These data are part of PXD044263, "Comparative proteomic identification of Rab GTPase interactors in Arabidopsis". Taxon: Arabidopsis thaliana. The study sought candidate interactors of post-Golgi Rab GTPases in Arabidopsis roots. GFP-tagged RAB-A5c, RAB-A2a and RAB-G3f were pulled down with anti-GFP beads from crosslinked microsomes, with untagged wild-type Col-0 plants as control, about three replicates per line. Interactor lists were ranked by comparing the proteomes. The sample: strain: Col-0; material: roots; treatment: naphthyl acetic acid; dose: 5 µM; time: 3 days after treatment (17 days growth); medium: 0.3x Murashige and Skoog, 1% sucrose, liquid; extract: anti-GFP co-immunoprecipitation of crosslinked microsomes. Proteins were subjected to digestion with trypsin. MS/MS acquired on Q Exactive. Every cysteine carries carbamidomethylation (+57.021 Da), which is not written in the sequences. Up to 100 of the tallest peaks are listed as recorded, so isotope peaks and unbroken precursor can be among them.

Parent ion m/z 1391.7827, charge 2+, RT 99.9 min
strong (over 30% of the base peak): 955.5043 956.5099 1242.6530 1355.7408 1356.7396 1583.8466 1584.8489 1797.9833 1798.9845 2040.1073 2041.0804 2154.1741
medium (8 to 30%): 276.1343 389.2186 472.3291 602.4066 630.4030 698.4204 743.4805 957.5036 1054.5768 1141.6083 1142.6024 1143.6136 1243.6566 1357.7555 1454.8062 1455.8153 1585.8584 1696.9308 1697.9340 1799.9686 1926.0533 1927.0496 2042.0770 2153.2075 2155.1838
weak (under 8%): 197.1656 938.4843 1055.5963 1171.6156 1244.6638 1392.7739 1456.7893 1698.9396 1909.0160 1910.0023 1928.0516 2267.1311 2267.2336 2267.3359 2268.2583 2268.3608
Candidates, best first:
1) KIFQILNQTIEVLTSVPCPELALR | firm, 99%
Modified residues: only the fixed ones; Error: +1.6 ppm; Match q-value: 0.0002; Residues the ladder does not order: K1-I5, P17-C18, P19-E20, L21-R24
Peak identities:
y4	472.3291
y6	698.4204
y8	955.5043
y9	1054.5768
y10	1141.6083
y11	1242.6530
y12	1355.7408
y13	1454.8062
y14	1583.8466
y15	1696.9308
y16	1797.9833
y17	1926.0533
y18	2040.1073
b5	630.4030
b6	743.4805
y8-NH3	938.4843
y17-NH3	1909.0160
a5	602.4066
int. FQ	276.1343
int. IFQ	389.2186
y8 13C	956.5099
y10 13C	1142.6024
y10 13C2	1143.6136
y11 13C	1243.6566
y11 13C2	1244.6638
y12 13C	1356.7396
y13 13C	1455.8153
y14 13C	1584.8489
y14 13C2	1585.8584
y15 13C	1697.9340
y15 13C2	1698.9396
y16 13C	1798.9845
y17 13C	1927.0496
y17 13C2	1928.0516